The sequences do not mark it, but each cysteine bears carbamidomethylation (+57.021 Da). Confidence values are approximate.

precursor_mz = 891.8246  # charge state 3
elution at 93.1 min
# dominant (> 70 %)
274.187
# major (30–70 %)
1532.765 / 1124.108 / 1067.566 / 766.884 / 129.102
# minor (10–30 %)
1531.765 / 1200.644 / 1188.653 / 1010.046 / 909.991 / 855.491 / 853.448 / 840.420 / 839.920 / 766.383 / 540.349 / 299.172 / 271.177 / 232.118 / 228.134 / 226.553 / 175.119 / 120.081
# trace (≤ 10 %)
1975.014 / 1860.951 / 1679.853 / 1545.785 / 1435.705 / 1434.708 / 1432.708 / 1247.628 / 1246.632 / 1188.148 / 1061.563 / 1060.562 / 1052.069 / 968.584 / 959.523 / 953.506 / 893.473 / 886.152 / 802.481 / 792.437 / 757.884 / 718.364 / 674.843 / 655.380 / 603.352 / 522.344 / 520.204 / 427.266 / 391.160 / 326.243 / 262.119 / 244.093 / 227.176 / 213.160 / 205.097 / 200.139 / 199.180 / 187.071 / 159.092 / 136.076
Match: LGGAKLDTVIGYTEILLNGERADVR
Conf.: good
Modified residues: none | Molecular formula: C117H197N33O38 | Precursor error: +0.8 ppm | Source protein: 5'-nucleotidase/2',3'-cyclic phosphodiesterase-like hydrolase (Ferpe_0915, H9UBY3) | Position in protein: 314-338 | Observed mass: 2672.452 Da
Labelled peaks: {"136.076": "imm. Y", "175.119": "y1+", "187.071": "internal GE", "199.180": "internal IL-CO", "200.139": "a3+", "213.160": "internal VI", "227.176": "internal IL", "228.134": "b3+", "271.177": "a4+", "274.187": "y2+", "299.172": "b4+", "427.266": "b5+", "522.344": "b6-H2O+", "540.349": "b6+", "655.380": "b7+", "853.448": "y15++", "855.491": "b9+", "886.152": "parent-NH3+++", "909.991": "y16++", "959.523": "y17++", "968.584": "b10+", "1010.046": "y18++", "1067.566": "y19++", "1124.108": "y20++", "1188.148": "y21++", "1188.653": "b12+", "1200.644": "b23++"}
Apparently also in the isolation window: FGGEEFVLLFPSTGEEEAKTVVER (3+, m/z 890.78): b2+ 205.097, b3+ 262.119, b4+ 391.160, b5+ 520.204, y7+ 802.481, y9+ 1060.562, y11+ 1246.632, y13+ 1434.708, y14+ 1531.765

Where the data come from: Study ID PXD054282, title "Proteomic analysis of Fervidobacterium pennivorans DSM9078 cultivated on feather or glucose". Sample source (organism): Fervidobacterium pennivorans DSM 9078. The sample: strain: DSM 9078; genome: CP003260. Proteins were cut into peptides with trypsin. Tandem mass spectra were obtained on Orbitrap Exploris 480.